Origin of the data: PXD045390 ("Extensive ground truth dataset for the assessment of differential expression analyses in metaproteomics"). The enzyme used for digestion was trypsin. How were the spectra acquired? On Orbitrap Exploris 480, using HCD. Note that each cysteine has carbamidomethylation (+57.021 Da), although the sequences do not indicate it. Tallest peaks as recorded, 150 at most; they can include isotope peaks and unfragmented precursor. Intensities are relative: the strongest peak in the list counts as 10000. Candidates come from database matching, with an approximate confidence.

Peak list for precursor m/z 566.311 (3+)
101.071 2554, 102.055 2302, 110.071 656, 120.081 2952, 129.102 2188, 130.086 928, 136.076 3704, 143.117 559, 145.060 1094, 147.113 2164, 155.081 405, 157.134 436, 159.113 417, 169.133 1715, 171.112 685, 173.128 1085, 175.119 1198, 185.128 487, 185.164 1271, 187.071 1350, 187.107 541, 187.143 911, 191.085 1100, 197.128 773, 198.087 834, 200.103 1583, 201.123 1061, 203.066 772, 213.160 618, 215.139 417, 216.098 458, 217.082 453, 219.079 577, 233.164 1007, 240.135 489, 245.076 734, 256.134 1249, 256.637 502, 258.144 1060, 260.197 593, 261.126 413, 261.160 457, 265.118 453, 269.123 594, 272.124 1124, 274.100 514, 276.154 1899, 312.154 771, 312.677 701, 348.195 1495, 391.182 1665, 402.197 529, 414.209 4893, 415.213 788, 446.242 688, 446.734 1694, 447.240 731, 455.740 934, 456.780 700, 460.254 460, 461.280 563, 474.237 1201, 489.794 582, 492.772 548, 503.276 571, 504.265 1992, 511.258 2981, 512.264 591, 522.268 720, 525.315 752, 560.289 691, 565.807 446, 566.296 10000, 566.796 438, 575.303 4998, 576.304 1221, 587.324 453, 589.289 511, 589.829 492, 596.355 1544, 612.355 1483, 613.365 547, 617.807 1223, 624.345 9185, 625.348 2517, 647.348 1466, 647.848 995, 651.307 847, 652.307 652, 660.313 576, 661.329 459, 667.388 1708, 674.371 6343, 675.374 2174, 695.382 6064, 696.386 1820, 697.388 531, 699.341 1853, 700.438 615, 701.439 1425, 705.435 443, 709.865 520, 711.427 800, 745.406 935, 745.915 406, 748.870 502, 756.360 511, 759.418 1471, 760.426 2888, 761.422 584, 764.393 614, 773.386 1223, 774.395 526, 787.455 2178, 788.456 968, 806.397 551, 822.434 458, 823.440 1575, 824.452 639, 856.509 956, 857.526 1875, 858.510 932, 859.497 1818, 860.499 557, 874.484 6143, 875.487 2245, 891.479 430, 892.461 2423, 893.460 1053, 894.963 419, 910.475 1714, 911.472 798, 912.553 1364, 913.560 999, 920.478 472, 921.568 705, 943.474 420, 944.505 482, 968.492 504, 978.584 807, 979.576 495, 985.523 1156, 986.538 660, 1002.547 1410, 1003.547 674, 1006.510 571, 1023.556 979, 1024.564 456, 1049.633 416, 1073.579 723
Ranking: {"RGAEPLAQSLVALDEK": 0.99}
Mods: none; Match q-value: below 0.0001
Peaks accounted for: imm. Q (101.071) | imm. E (102.055) | y1-H2O (129.102) | y1-NH3 (130.086) | internal VA-CO (143.117) | y1 (147.113) | internal LA-CO (157.134) | internal VA (171.112) | internal SL-CO (173.128) | internal LA (185.128) | internal LV-CO (185.164) | internal QS-H2O (198.087) | internal AQ (200.103) | internal SL (201.123) | internal LV (213.160) | internal QS (216.098) | internal DE-CO (217.082) | internal DE (245.076) | b5++ (256.134) | b5++ 13C (256.637) | y2-H2O (258.144) | y2 (276.154) | b6++ (312.677) | b7++ (348.195) | y3 (391.182) | b4 (414.209) | b4 13C (415.213) | b9-H2O++ (446.734) | b9-H2O++ 13C (447.240) | b9++ (455.740) | y9-H2O++ (492.772) | b10-H2O++ (503.276) | y4 (504.265) | b5 (511.258) | b5 13C (512.264) | y5 (575.303) | y5 13C (576.304) | a6 (596.355) | b6 (624.345) | b6 13C (625.348) | a7 (667.388) | y6 (674.371) | y6 13C (675.374) | b7 (695.382) | b7 13C (696.386) | b7 13C2 (697.388) | y7 (787.455) | y7 13C (788.456) | b8 (823.440) | y8 (874.484) | y8 13C (875.487) | b9-H2O (892.461) | b9-H2O 13C (893.460) | b9 (910.475) | b9 13C (911.472) | y9-NH3 (985.523) | y9 (1002.547) | y9 13C (1003.547) | b10 (1023.556) | b10 13C (1024.564) | y10 (1073.579)
Likely interfering peptide: IM(ox)NVIGEPVDEAGPLVTAHKR (4+, m/z 566.30): y1 (175.119) | b2 (261.126) | b4 (474.237) | b5 (587.324) | y5 (612.355) | y6 (711.427) | b7 (773.386) | y9 (978.584)